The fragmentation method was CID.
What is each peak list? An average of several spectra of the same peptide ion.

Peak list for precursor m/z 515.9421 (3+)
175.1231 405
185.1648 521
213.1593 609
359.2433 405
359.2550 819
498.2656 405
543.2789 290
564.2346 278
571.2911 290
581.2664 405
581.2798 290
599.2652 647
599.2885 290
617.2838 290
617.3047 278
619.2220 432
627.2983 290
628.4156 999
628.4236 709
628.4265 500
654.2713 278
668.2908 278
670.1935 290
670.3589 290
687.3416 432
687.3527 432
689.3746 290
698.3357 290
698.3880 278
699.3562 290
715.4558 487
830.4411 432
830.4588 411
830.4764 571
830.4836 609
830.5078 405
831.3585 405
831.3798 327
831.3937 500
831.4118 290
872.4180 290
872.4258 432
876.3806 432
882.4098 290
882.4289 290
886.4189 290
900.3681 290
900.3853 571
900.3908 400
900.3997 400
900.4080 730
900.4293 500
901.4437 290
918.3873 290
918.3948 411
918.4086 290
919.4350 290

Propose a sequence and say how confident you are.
{"VLDDSSVDSIGVALR": "99%"}

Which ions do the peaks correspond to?
y1: 175.1231
y3: 359.2433
y6: 628.4156
y7: 715.4558
y8: 830.4764
b2: 213.1593
b6: 617.2838
b8: 831.3798
b9: 918.4086
b6-H2O: 599.2652
b7-H2O: 698.3357
b9-H2O: 900.3908
a2: 185.1648